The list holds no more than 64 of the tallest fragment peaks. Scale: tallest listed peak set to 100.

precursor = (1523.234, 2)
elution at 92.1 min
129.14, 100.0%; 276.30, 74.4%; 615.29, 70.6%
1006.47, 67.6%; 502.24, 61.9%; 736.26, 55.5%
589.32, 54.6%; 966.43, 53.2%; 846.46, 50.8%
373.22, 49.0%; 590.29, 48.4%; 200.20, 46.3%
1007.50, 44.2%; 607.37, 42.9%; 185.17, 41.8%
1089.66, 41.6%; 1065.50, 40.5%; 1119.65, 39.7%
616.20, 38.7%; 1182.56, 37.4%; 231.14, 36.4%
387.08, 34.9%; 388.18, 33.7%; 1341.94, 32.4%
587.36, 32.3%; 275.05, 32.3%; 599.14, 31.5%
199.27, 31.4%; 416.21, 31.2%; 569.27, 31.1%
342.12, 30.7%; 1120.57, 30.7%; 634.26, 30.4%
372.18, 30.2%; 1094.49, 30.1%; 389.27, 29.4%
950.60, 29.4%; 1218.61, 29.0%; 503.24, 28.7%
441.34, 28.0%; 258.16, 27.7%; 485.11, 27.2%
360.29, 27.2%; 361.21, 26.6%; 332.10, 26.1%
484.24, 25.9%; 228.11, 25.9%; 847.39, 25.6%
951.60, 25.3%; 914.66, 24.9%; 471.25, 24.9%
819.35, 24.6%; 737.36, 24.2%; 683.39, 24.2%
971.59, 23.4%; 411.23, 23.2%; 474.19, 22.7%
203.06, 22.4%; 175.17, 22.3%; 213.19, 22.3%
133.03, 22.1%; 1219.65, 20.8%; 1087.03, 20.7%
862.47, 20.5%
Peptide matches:
1. TTFKEETETDLFGEQAVLC(cam)GGTEELIK	0.90
Modified residues: carbamidomethylation on C19
Molecular formula: C132H209N31O49S
Monoisotopic mass: 3044.4536 Da
Cleavages seen: 11 of 26
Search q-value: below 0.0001
Neutral mass: 3044.453 Da
What each peak is:
- y1-H2O, 129.14
- a2, 175.17
- b2-H2O, 185.17
- b2, 203.06
- b3-H2O, 332.10
- y3, 373.22
- y4-H2O, 484.24
- y4, 502.24
- b5-H2O, 589.32
- b5, 607.37
- b6, 736.26
- b6 isotope, 737.36
- b7-H2O, 819.35
- y8, 846.46
- y8 isotope, 847.39
- b16++, 914.66
- b8, 966.43
- y9, 1006.47
- y9 isotope, 1007.50
- y10, 1119.65
- y10 isotope, 1120.57
- b10, 1182.56
- y11, 1218.61
- y11 isotope, 1219.65

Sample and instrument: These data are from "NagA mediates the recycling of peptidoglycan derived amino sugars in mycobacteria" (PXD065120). The sample was sourced from Mycolicibacterium smegmatis. The sample: material: whole cells; medium: Middlebrook 7H9; time: mid-exponential phase (OD600 0.8); genotype: wild type. The digestion used trypsin. Instrument: Orbitrap Fusion. Expect fragment mass errors of up to 0.5 m/z.